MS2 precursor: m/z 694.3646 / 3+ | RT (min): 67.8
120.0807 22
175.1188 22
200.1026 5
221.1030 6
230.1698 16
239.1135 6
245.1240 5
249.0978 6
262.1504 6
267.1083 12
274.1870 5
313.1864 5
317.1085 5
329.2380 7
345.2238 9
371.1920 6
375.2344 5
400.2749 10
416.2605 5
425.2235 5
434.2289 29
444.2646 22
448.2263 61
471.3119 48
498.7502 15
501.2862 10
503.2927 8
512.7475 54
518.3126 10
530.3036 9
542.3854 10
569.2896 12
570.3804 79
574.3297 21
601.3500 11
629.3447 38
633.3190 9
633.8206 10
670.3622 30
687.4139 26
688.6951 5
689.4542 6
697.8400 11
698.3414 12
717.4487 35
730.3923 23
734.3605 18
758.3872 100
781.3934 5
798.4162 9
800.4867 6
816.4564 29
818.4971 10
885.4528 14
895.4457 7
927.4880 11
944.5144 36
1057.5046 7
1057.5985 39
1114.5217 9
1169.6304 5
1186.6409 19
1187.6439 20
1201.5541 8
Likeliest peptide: [+229.1629]-VDGQEHELQELAQISR - 99%
Modified residues: a TMT 6/10/11-plex tag on the N-terminus
Precursor error: -1.5 ppm
Cleavages seen: 15 of 15
Protein: Ribosome-recycling factor, mitochondrial (mRRF1, Q8T0M6)
Protein's organism: Drosophila melanogaster
Observed mass: 2080.072 Da
What each peak is:
b5	758.3872
b6++	448.2263
b7++	512.7475
y9	1057.5985
b4	629.3447
y8	944.5144
y7	816.4564
y6	687.4139
a5	730.3923
b2	444.2646
y1	175.1188
y5	574.3297
y10 13C	1187.6439
y10	1186.6409
tag ion	230.1698
b10++ 13C	698.3414
b8++	569.2896
int. EH	267.1083
a4	601.3500
y8-NH3	927.4880
b10++	697.8400
b9++ 13C	633.8206
b3	501.2862
b9++	633.3190
y4	503.2927
b6	895.4457
b1	329.2380
int. EH-H2O	249.0978
y2	262.1504
int. EH-CO	239.1135
int. ELQ	371.1920
y3	375.2344
int. LAQ	313.1864
p-NH3+++	688.6951
b12-NH3++	781.3934
y2-NH3	245.1240
int. AQ	200.1026
Probable co-eluting peptide: [+229.1629]-GLAVFTSGGDSQGM[+15.9949]NAAVR/3 at m/z 695.02, with y2 274.1870, y3 345.2238, b2 400.2749, y4 416.2605, b3 471.3119, y5 530.3036, b4 570.3804, b5 717.4487, y7 734.3605, b6 818.4971

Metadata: Taxonomy: Drosophila melanogaster. Sample details: run type: fraction series; strain: w1118; material: thorax (skeletal muscle), male; mixed conditions: age 1 week and 8 weeks; fraction: 2. The digesting enzyme was trypsin. Run on Orbitrap Fusion, fragmented with HCD.